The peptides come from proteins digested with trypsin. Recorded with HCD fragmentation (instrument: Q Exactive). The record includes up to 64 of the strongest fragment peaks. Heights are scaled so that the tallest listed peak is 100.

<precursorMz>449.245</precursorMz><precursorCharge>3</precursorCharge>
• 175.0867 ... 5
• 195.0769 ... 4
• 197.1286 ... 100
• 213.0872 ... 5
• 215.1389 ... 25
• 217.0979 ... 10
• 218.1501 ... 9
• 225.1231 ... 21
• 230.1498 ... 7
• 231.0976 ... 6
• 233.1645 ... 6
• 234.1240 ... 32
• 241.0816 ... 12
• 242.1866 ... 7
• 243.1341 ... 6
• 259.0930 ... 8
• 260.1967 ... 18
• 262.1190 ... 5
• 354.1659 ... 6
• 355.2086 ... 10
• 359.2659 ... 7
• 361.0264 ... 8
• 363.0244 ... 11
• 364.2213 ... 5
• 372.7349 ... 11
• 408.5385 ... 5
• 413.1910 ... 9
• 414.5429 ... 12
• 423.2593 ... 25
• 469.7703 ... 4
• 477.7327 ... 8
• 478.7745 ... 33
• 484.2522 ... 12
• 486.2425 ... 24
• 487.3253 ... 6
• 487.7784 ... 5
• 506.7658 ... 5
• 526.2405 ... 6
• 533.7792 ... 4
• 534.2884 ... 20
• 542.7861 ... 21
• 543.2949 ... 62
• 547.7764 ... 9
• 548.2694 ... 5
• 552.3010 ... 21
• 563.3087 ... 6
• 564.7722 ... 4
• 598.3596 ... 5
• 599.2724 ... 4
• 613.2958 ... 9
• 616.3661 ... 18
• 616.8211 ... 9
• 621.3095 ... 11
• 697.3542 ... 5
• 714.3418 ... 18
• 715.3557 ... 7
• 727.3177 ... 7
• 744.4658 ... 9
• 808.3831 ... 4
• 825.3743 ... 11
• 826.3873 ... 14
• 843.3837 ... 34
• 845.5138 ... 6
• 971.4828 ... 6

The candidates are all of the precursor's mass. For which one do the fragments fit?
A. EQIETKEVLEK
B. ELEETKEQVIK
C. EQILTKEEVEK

Answer: B

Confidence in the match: firm, 99%
Ion assignments:
- 543.29: y9-H2O++
- 478.77: y8-H2O++
- 215.14: a2+
- 423.26: y7++
- 225.12: b2-H2O+
- 552.30: y9++
- 260.20: y2+
- 616.37: y5+
- 372.73: y6++
- 744.47: y6+
- 359.27: y3+
- 242.19: y2-H2O+
- 845.51: y7+
- 354.17: b3-H2O+
- 243.13: b2+
- 487.33: y4+
- 598.36: y5-H2O+
- 487.78: y8++
- 364.22: y6-NH3++
Probably co-isolated: NFLKETEEHAK/3 at m/z 449.23, with y2+ 218.15, b2+ 262.12, y3+ 355.21, y4+ 484.25, y5+ 613.30, y6+ 714.34, y7+ 843.38, y8+ 971.48